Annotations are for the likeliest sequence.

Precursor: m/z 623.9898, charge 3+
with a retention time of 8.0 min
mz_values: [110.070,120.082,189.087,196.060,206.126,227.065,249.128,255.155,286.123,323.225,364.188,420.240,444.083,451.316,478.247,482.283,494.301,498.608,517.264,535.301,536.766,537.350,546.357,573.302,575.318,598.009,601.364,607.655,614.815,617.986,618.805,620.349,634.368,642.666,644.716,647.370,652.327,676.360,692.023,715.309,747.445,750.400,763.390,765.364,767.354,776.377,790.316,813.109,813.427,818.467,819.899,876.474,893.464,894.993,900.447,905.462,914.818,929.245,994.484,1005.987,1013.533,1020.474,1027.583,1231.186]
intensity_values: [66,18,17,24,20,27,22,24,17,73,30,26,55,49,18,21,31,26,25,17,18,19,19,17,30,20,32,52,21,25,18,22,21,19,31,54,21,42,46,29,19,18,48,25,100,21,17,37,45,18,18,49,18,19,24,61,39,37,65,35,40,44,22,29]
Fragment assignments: 767.354 b4 | 994.484 b6 | 876.474 y8 | 763.390 y7 | 676.360 y6 | 575.318 y5 | 617.986 p-H2O^3+ | 652.327 b3
Ranked matches:
1. (+304.21)-TMDDLNLSTSEALR, probability 90%
Modified residues: a TMTpro tag on the N-terminus | Calculated mass: 1868.9474 Da | Precursor error: +0.1 ppm | Backbone bonds with an ion: 6 of 13 | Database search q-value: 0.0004 | Protein's organism: Homo sapiens | Observed mass: 1868.948 Da | Order taken from the database: T1-D3, L5-N6, S10-R14

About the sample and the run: Species sampled: Homo sapiens. The sample: run type: fraction series; material: spinal cord tissue; extract: high-pH reversed-phase peptide fraction; fraction: 58. Proteins were subjected to digestion with trypsin. The instrument in this experiment was Orbitrap Astral; ions were fragmented by HCD.